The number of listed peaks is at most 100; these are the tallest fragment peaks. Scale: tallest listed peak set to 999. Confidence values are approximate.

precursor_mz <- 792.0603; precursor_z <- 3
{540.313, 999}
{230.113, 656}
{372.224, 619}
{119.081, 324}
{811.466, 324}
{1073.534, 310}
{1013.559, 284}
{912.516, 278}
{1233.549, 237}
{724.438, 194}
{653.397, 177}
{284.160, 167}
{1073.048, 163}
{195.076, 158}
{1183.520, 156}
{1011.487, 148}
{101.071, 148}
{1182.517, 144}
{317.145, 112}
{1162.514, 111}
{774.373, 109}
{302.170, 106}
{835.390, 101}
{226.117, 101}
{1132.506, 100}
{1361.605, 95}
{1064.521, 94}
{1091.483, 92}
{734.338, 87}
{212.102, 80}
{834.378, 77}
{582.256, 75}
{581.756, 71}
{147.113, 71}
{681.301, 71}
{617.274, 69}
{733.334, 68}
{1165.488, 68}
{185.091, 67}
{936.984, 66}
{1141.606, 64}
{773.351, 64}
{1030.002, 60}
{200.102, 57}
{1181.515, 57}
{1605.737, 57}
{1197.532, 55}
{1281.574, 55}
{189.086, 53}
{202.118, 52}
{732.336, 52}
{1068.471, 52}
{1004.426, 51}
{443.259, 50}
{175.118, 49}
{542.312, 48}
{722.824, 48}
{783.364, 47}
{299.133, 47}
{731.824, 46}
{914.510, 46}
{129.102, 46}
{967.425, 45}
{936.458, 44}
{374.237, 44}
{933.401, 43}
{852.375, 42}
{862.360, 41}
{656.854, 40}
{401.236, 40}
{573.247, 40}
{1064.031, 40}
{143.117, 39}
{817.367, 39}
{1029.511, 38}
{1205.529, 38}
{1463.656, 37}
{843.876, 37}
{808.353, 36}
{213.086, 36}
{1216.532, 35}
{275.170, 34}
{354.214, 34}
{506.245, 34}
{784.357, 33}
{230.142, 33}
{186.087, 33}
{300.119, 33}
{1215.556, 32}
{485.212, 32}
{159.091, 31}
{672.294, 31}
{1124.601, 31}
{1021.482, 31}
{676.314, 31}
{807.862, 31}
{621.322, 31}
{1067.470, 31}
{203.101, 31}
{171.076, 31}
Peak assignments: y1 +K (147.113); y2 +Q (275.170); y3 +P (372.224); y4 +A (443.259); y5 +P (540.313); y6 +I (653.397); y7 +A (724.438); y8 +S (811.466); y9 +T (912.516); y10 +T (1013.559); y11 +Q (1141.606); y18^2 (936.458); y19^2 +W (1029.511); y20^2 +S (1073.048); b2 +TQ (230.113); b3 +S (317.145); b9 (1091.483); b10 +A (1162.514); b10^2 (581.756); b11 +A (1233.549); b11^2 (617.274); b12 +Q (1361.605); b12^2 (681.301); b13^2 +T (731.824); y1-H2O (129.102); y7-NH3^2 (354.214); y11-NH3 (1124.601); y20-H2O^2 (1064.031); y20-NH3^2 (1064.521); b2-H2O (212.102); b2-NH3 (213.086); b3-H2O (299.133); b3-NH3 (300.119); b4-H2O (485.212); b10-NH3^2 (573.247); b11-H2O (1215.556); b11-NH3 (1216.532); b12-H2O^2 (672.294); b13-H2O^2 (722.824); b14-H2O^2 (773.351); b15-NH3^2 (817.367); b16-H2O^2 (852.375); a2 (202.118); internal TT-H2O (185.091); internal AQ (200.102); internal TT (203.101); internal PQ (226.117); Q immonium (101.071); W immonium (159.091); b10^2 M+1 (582.256)
First choice: TQSWSDRTEAAQTTSAIPAPQK, probability 99%
Explained intensity: 63% | Order taken from the database: T1-Q2, S5-E9
Probable co-eluting peptide: STLVNTMTGPESDTK (2+, m/z 790.88): b2 (189.086); b3 (302.170); b4 (401.236); y6 (676.314); y7 (733.334); y8 (834.378)

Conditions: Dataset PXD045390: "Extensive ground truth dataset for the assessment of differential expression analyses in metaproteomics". The digestion used trypsin. Fragmentation was carried out by HCD, with Orbitrap Exploris 480 as the instrument.